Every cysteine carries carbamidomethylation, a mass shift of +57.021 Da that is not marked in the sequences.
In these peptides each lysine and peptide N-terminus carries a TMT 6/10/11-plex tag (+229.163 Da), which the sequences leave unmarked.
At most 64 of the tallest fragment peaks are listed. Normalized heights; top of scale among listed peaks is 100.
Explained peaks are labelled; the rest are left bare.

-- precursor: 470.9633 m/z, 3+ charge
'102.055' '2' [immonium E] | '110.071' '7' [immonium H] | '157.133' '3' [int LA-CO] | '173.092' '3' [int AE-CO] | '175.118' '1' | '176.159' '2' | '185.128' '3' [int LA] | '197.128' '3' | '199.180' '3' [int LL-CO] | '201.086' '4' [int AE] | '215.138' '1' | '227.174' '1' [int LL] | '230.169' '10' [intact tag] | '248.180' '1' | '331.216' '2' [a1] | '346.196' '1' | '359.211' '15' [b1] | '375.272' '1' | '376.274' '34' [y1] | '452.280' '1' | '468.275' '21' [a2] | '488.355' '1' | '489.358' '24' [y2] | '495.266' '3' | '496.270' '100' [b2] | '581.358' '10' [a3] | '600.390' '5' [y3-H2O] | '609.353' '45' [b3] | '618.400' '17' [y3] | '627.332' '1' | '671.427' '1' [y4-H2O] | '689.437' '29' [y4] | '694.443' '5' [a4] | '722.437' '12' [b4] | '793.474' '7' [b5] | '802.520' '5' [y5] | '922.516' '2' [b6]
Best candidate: EHLLAEIK (99%)
PTMs: only the fixed ones
Intensity explained: 95%
Bonds covered: 7 of 7
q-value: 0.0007
Taxon: Nematostella vectensis

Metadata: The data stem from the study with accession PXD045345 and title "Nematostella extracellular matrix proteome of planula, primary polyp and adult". Sample from Nematostella vectensis. Proteins were subjected to digestion with trypsin. The mass spectrometer used for acquisition was Q Exactive.